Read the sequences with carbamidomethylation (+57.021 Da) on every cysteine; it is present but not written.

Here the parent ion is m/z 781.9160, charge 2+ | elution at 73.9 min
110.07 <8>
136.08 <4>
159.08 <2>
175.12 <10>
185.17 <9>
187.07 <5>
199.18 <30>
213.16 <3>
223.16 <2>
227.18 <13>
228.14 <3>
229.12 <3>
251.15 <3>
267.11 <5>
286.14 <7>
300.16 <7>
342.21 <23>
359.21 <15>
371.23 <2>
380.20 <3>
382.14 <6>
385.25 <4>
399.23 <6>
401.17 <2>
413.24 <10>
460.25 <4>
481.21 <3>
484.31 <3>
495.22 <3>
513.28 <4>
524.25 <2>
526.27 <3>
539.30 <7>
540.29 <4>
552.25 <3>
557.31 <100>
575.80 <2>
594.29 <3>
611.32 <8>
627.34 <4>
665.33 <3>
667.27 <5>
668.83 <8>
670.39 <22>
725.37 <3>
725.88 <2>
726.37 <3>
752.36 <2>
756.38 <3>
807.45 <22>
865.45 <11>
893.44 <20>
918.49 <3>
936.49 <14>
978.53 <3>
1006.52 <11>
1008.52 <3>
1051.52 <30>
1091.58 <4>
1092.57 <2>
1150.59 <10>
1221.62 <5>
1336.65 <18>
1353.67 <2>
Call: LLDAVDEHIPTPSR (confidence 99%)
Modifications: none | Formula: C68H111N19O23 | Monoisotopic mass: 1561.8100 Da | Intensity explained: 88% | Backbone bonds with an ion: 12 of 13 | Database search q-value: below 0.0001 | Source protein: Elongation factor Tu (TUF1, Q5ABC3) | Residues: 218-231 | Observed mass: 1561.817 Da
Marked peaks:
110.07 <8> "H immonium"
136.08 <4> "?"
159.08 <2> "internal DA-CO"
175.12 <10> "y1"
185.17 <9> "?"
187.07 <5> "internal DA"
199.18 <30> "a2"
213.16 <3> "?"
223.16 <2> "internal HI-CO"
227.18 <13> "b2"
228.14 <3> "?"
229.12 <3> "internal LD"
251.15 <3> "internal HI"
267.11 <5> "internal EH"
286.14 <7> "internal DAV"
300.16 <7> "internal LDA"
342.21 <23> "b3"
359.21 <15> "y3"
371.23 <2> "?"
380.20 <3> "internal EHI"
382.14 <6> "internal DEH"
385.25 <4> "a4"
399.23 <6> "internal LDAV"
401.17 <2> "internal DAVD"
413.24 <10> "b4"
460.25 <4> "y4"
481.21 <3> "internal VDEH"
484.31 <3> "?"
495.22 <3> "internal DEHI"
513.28 <4> "?"
524.25 <2> "?"
526.27 <3> "y9++"
539.30 <7> "y5-H2O"
540.29 <4> "?"
552.25 <3> "?"
557.31 <100> "y5"
575.80 <2> "y10++"
594.29 <3> "?"
611.32 <8> "y11++"
627.34 <4> "b6"
665.33 <3> "?"
667.27 <5> "?"
668.83 <8> "y12++"
670.39 <22> "y6"
725.37 <3> "y13++"
725.88 <2> "?"
726.37 <3> "?"
752.36 <2> "?"
756.38 <3> "b7"
807.45 <22> "y7"
865.45 <11> "a8"
893.44 <20> "b8"
918.49 <3> "y8-H2O"
936.49 <14> "y8"
978.53 <3> "a9"
1006.52 <11> "b9"
1008.52 <3> "?"
1051.52 <30> "y9"
1091.58 <4> "?"
1092.57 <2> "?"
1150.59 <10> "y10"
1221.62 <5> "y11"
1336.65 <18> "y12"
1353.67 <2> "?"

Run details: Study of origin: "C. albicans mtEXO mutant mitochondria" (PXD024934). organism=Candida albicans. Conditions of this sample: material: isolated mitochondria; extract: FASP trypsin digest. The proteins underwent trypsin digestion. Acquisition details: instrument LTQ Orbitrap Elite, fragmentation HCD.